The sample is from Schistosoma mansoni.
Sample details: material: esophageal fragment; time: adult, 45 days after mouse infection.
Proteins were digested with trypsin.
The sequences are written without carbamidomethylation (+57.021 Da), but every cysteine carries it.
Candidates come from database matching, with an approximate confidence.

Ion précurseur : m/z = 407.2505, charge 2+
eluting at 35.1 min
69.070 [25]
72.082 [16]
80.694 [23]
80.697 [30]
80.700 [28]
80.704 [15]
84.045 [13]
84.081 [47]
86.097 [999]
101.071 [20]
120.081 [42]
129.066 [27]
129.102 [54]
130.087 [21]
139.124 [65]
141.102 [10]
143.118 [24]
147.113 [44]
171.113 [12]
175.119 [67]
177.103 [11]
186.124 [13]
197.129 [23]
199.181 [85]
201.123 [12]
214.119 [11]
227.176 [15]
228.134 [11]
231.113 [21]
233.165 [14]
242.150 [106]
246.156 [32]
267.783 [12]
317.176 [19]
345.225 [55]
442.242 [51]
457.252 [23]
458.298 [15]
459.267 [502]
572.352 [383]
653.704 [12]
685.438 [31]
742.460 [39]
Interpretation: AGLINVAR, 0.99
Modifications: none; Theoretical neutral mass: 812.4868 Da; Explained intensity: 81%; Cleavages seen: 7 of 7; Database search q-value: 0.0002; Observed mass: 812.486 Da; Residues whose order the peaks leave open: none
Labelled peaks:
ion	m/z
immonium V	72.082
immonium L/I	86.097
a2	101.071
b2	129.066
internal GL-CO	143.118
internal GL	171.113
y1	175.119
internal NV-CO	186.124
internal LI-CO	199.181
internal NV	214.119
internal LI	227.176
internal IN	228.134
b3	242.150
y2	246.156
y3	345.225
y4-NH3	442.242
y4	459.267
y5	572.352
y6	685.438
y7	742.460